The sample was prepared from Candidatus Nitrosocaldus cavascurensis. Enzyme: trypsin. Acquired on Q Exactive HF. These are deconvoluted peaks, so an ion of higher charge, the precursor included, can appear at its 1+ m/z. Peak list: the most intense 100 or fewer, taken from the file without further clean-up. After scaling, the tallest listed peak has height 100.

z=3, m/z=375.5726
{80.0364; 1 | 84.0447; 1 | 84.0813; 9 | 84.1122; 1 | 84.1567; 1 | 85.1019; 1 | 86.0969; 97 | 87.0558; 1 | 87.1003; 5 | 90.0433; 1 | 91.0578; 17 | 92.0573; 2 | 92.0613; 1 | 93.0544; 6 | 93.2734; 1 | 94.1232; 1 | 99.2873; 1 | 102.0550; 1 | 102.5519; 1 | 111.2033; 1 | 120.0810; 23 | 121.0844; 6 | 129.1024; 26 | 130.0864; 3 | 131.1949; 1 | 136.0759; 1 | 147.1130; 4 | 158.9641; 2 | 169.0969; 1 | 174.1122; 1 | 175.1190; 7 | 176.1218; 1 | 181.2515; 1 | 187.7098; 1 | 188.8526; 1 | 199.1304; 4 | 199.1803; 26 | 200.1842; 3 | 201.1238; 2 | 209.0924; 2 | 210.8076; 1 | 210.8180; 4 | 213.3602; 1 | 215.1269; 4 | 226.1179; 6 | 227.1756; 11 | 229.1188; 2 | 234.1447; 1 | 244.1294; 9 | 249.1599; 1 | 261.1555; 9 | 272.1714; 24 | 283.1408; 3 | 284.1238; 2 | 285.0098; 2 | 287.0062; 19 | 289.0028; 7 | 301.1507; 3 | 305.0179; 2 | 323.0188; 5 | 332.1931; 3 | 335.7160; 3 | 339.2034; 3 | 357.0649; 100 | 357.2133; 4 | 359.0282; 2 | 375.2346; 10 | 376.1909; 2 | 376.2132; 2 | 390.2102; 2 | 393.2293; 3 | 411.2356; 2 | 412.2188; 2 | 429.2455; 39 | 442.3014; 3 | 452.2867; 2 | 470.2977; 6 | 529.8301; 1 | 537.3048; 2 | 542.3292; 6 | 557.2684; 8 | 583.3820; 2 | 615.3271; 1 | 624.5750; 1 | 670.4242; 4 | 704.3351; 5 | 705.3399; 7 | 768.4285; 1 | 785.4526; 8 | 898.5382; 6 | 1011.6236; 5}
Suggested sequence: ILLDKIPANK
Reliability: firm
Molecular formula: C52H93N13O14
Intensity explained: 49%
Bonds covered: 9 of 9
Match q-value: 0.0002
Protein's organism: Candidatus Nitrosocaldus
Neutral mass: 1123.696 Da
Residues whose order the peaks leave open: none
Annotation: [(84.0813, "Imm-K-NH3"), (86.0969, "Imm-L/I"), (87.0558, "Imm-N"), (87.1003, "Imm-L/I M+1"), (129.1024, "y1-H2O"), (130.0864, "y1-NH3"), (147.1130, "y1"), (169.0969, "PA internal"), (199.1803, "a2"), (200.1842, "a2 M+1"), (201.1238, "LD-CO internal"), (215.1269, "y4 2+"), (227.1756, "b2"), (229.1188, "LD internal"), (244.1294, "y2-NH3"), (261.1555, "y2"), (283.1408, "PAN internal"), (332.1931, "y3"), (335.7160, "y6 2+"), (357.2133, "LDK internal"), (393.2293, "y7 2+"), (411.2356, "y4-H2O"), (412.2188, "y4-NH3"), (429.2455, "y4"), (470.2977, "LLDK internal"), (542.3292, "y5"), (583.3820, "b5"), (670.4242, "y6"), (768.4285, "y7-NH3"), (785.4526, "y7"), (898.5382, "y8"), (1011.6236, "y9")]